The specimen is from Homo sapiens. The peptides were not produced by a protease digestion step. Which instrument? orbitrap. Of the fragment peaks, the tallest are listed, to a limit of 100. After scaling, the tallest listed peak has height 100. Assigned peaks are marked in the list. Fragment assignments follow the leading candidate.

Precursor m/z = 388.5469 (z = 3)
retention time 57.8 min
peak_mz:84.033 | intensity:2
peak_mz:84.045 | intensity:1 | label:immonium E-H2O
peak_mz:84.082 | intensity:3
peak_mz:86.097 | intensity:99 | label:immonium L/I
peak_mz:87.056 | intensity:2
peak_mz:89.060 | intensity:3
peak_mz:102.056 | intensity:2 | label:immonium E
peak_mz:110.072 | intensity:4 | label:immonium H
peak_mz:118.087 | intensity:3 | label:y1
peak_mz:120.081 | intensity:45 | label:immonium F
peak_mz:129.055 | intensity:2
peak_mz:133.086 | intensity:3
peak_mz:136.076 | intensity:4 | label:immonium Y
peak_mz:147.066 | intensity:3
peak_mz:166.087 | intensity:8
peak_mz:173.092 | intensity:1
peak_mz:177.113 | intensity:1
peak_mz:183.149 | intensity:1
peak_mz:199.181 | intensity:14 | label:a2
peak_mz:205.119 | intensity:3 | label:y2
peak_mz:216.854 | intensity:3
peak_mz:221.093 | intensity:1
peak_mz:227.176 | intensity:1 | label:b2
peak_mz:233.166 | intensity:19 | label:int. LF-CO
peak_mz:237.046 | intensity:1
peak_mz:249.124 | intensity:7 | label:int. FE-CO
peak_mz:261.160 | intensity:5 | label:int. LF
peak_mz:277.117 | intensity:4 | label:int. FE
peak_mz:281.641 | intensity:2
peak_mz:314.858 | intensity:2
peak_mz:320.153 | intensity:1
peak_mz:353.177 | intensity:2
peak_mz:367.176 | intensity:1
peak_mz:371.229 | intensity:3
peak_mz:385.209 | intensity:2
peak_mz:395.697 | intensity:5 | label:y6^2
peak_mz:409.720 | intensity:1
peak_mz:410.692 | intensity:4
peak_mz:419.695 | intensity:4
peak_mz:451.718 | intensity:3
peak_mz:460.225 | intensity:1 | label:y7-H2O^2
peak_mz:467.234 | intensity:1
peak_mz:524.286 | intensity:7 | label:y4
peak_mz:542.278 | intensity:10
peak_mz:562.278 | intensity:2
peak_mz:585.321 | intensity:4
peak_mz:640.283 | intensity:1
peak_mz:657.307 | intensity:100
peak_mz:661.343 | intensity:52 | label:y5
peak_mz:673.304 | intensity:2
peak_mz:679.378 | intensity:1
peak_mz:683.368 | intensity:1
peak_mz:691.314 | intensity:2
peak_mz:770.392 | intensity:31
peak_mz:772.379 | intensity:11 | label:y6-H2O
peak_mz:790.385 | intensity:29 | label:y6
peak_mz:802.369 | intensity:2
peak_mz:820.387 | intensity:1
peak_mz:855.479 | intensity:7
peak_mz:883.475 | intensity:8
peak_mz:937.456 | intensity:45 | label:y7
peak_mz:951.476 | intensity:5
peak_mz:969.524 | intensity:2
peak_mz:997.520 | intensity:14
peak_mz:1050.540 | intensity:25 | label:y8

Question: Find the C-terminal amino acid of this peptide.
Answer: Valine (V).

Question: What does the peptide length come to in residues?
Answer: 9 amino acid residues.

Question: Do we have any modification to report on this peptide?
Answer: Negative.

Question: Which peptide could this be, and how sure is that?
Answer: LLFEHRYSV - 99%

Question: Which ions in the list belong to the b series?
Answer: b2.

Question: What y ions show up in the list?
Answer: y1, y2, y4, y5, y6, y7 and y8.